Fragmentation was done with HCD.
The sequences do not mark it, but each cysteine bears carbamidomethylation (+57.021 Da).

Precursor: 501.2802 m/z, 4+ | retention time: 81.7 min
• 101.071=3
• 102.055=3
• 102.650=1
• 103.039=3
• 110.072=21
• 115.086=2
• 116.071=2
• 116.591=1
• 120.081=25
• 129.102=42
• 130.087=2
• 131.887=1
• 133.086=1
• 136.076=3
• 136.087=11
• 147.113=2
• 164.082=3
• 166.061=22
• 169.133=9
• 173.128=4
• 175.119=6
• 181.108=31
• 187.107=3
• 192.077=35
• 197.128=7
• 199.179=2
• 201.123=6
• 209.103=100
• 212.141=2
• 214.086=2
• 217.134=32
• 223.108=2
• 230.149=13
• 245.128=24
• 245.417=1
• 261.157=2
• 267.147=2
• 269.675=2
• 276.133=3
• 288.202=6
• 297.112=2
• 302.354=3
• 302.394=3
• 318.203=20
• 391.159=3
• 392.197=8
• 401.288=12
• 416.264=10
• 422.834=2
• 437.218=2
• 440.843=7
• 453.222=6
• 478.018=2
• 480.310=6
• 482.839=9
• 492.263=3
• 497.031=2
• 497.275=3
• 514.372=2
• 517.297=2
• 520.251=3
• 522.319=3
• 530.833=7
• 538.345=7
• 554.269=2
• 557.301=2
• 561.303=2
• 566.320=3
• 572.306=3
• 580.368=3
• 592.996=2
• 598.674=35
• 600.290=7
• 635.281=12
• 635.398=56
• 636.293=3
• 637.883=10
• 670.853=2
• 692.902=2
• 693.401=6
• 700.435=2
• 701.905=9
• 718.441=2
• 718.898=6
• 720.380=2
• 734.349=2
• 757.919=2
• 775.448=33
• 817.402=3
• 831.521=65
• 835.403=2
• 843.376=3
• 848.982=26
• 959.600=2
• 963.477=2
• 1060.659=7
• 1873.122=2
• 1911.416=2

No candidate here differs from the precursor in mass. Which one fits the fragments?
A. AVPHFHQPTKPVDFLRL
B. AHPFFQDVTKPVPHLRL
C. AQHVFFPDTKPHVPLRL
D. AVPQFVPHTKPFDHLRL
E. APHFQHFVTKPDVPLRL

B, that is, AHPFFQDVTKPVPHLRL.

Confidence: firm
Matched peaks: imm. Q at 101.071, imm. H at 110.072, imm. F at 120.081, int. PV-CO at 169.133, int. VT-CO at 173.128, a2 at 181.108, int. PV at 197.128, int. VT at 201.123, b2 at 209.103, int. TK-H2O at 212.141, int. PF-CO at 217.134, int. TK at 230.149, int. PF at 245.128, y4 2+ at 269.675, int. FQ at 276.133, y2 at 288.202, y5 2+ at 318.203, int. FQD at 391.159, int. PFF at 392.197, y3 at 401.288, y7 2+ at 416.264, b4 at 453.222, y8 2+ at 480.310, parent-NH3 4+ at 497.031, y13 3+ at 517.297, int. PFFQ at 520.251, y9-NH3 2+ at 522.319, y9 2+ at 530.833, y4 at 538.345, y14 3+ at 566.320, b15 3+ at 572.306, y10 2+ at 580.368, y15 3+ at 598.674, b5 at 600.290, int. PFFQD at 635.281, y5 at 635.398, y11 2+ at 637.883, y12-H2O 2+ at 692.902, y12-NH3 2+ at 693.401, y12 2+ at 701.905, int. PFFQDV at 734.349, y13 2+ at 775.448, y7 at 831.521, b7 at 843.376, y14 2+ at 848.982, y8 at 959.600, y9 at 1060.659